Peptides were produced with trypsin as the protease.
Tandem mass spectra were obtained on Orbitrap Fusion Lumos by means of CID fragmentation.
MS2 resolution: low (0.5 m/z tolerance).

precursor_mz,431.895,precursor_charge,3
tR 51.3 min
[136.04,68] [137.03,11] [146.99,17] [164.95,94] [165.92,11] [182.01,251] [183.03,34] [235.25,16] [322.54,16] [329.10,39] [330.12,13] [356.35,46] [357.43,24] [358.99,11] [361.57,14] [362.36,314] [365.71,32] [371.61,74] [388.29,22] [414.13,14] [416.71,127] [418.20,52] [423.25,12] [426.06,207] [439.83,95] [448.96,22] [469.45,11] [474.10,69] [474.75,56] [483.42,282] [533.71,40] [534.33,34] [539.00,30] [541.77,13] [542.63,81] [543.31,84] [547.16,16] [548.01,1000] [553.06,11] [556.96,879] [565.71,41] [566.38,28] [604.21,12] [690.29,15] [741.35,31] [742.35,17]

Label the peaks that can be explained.
- 182.01: y1
- 329.10: y2
- 418.20: b1
- 741.35: b3
- 439.83: b4²⁺
- 483.42: b5²⁺
- 556.96: b6²⁺
- 164.95: y1-NH3
- 362.36: b3-H2O²⁺
- 548.01: b6-H2O²⁺
- 426.06: parent-H2O³⁺
- 136.04: Y immonium
- 742.35: b3 13C

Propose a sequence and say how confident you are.
(tmtpro)-IWHHSFY
Assignment confidence: near certain
Next best: none

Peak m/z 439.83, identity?
What appears at m/z 439.83 is b4²⁺, namely the first 4 residues (IWHH), charge 2+.

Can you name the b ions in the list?
b1, b3, b4, b5 and b6.

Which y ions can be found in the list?
y1 and y2.